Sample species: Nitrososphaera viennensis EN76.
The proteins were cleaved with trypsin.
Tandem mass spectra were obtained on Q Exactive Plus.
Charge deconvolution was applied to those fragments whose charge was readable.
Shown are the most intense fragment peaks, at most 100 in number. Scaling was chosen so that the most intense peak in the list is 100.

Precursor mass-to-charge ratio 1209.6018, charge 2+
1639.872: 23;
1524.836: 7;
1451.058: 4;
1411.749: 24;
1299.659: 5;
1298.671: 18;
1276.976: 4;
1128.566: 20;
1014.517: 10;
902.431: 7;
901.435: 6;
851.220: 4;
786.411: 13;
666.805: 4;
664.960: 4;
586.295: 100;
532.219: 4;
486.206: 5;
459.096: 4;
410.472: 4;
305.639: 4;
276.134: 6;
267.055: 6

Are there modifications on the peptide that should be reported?
Yes, it has acetylation on K11.

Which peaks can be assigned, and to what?
ion	m/z
b2	276.13
y5	586.30
y7	786.41
y8	901.44
y8 M+1	902.43
y9	1014.52
y10	1128.57
y11	1298.67
y12	1411.75
y13	1524.84
y14	1639.87

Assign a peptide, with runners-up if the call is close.
  FQSMDAVDILK[Acetyl]NIDTVPENAR (confidence 0.90)

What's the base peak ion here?
Peak at m/z 586.295, assigned y5: the last 5 residues (PENAR), charge 1+.

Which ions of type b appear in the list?
b2.

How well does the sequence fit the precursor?
Expected m/z 1209.6021; deviation -0.3 ppm.